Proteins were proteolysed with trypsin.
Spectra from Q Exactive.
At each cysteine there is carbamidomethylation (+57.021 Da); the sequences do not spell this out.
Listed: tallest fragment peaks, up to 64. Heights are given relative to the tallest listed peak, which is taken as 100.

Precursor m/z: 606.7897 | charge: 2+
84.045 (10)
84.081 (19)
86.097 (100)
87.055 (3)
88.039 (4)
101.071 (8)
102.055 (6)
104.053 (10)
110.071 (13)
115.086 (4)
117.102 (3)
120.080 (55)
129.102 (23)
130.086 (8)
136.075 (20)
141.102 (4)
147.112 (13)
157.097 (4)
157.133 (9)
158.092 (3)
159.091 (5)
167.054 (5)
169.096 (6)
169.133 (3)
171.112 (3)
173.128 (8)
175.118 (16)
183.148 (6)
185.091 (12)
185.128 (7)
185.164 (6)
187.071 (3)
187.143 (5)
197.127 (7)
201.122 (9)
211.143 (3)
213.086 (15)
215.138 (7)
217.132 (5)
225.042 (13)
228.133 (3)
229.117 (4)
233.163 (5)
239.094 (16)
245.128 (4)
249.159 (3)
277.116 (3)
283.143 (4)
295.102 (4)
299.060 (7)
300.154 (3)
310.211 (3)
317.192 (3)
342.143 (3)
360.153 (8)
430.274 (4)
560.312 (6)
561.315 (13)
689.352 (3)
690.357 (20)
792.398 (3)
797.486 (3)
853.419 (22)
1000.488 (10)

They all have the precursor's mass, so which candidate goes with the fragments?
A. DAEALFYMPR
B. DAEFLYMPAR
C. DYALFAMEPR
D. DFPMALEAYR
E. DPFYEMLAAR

Answer: E (DPFYEMLAAR). Matching b and y ions: 2 for A, 2 for B, 1 for C, 3 for D and 9 for E.

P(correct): 99%
Fragment assignments: 84.045 is E-H2O immonium, 86.097 is L/I immonium, 88.039 is a1, 102.055 is E immonium, 104.053 is M immonium, 120.080 is F immonium, 136.075 is Y immonium, 157.133 is internal LA-CO, 158.092 is y1-NH3, 175.118 is y1, 185.091 is a2, 185.128 is internal LA, 213.086 is b2, 217.132 is internal PF-CO, 245.128 is internal PF, 317.192 is y3, 342.143 is b3-H2O, 360.153 is b3, 430.274 is y4, 561.315 is y5, 690.357 is y6, 853.419 is y7, 1000.488 is y8